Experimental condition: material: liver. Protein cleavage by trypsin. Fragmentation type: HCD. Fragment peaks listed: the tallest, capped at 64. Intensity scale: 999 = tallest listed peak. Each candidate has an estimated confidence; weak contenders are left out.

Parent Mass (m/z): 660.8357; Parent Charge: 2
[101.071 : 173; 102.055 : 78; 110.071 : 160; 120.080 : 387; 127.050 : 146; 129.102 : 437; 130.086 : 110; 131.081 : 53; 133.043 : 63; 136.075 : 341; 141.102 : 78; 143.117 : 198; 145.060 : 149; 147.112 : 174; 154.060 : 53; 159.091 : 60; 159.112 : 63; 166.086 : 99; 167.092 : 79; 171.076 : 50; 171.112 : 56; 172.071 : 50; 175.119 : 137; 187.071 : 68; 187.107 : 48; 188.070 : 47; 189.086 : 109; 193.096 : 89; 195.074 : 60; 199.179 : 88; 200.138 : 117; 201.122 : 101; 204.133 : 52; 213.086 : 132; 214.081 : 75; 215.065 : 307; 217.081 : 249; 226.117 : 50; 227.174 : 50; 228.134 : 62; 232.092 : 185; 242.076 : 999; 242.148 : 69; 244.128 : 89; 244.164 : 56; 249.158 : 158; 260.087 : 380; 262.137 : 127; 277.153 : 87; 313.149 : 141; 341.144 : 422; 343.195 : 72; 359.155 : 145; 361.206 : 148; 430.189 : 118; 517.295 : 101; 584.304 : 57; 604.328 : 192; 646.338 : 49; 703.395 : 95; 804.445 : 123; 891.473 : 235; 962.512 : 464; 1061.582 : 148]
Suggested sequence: (+57.02)-DSVASTVSGVVDK (70%)
Precursor neutral mass: 1319.657 Da
Fragment annotation: [(129.10, "y1-H2O"), (130.09, "y1-NH3"), (143.12, "int(VA-CO)"), (145.06, "a1"), (147.11, "y1"), (159.11, "int(SV-CO)"), (171.08, "int(ST-H2O)"), (171.11, "int(VA)"), (187.11, "int(SV)"), (189.09, "int(ST)"), (201.12, "int(TV)"), (232.09, "a2"), (242.08, "b2-H2O"), (244.13, "y2-H2O"), (260.09, "b2"), (262.14, "y2"), (341.14, "b3-H2O"), (343.20, "y3-H2O"), (359.16, "b3"), (361.21, "y3"), (430.19, "b4"), (517.30, "y5"), (604.33, "y6"), (703.40, "y7"), (804.45, "y8"), (891.47, "y9"), (962.51, "y10"), (1061.58, "y11")]